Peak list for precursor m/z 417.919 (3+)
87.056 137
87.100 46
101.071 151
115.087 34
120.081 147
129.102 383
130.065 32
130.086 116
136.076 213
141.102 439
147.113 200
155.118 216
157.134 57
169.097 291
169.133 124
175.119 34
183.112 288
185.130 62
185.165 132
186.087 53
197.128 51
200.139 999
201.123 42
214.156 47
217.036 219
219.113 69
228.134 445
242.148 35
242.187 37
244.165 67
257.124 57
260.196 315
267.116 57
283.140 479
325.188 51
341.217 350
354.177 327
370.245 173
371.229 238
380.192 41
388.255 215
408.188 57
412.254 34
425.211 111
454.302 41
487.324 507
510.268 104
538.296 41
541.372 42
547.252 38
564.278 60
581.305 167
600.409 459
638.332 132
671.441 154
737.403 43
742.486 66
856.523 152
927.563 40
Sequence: NLPANAALVQLK
Conf.: confident
Monoisotopic mass: 1250.7347 Da | Explained intensity: 79% | Cleavages seen: 10 of 11 | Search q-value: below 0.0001 | Species: Streptococcus mutans | Order not fixed by the main ion series: N1-L2
Assignments:
147.113 → y1 +K
260.196 → y2 +L
388.255 → y3 +Q
487.324 → y4 +V
244.165 → y4^2
600.409 → y5 +L
671.441 → y6 +A
742.486 → y7 +A
856.523 → y8 +N
927.563 → y9 +A
228.134 → b2 +NL
325.188 → b3 +P
510.268 → b5 +AN
581.305 → b6 +A
129.102 → y1-H2O
130.086 → y1-NH3
242.187 → y2-H2O
370.245 → y3-H2O
371.229 → y3-NH3
564.278 → b6-NH3
87.056 → a1
200.139 → a2
141.102 → int PA-CO
157.134 → int AL-CO
169.097 → int PA
185.130 → int AL
186.087 → int AN
214.156 → int QL-CO
242.148 → int QL
257.124 → int ANA
283.140 → int PAN
341.217 → int LVQ
354.177 → int PANA
412.254 → int ALVQ
425.211 → int PANAA
454.302 → int LVQL
538.296 → int PANAAL
101.071 → Q immonium

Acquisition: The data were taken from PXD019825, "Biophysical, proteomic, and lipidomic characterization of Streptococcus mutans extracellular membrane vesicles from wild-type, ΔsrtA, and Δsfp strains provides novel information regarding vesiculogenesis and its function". Biological source: Streptococcus mutans serotype C. Sample details: material: cytoplasmic membrane; medium: Terleckyj defined medium; genotype: srtA deletion. enzyme=trypsin. The peptides were measured on Q Exactive HF.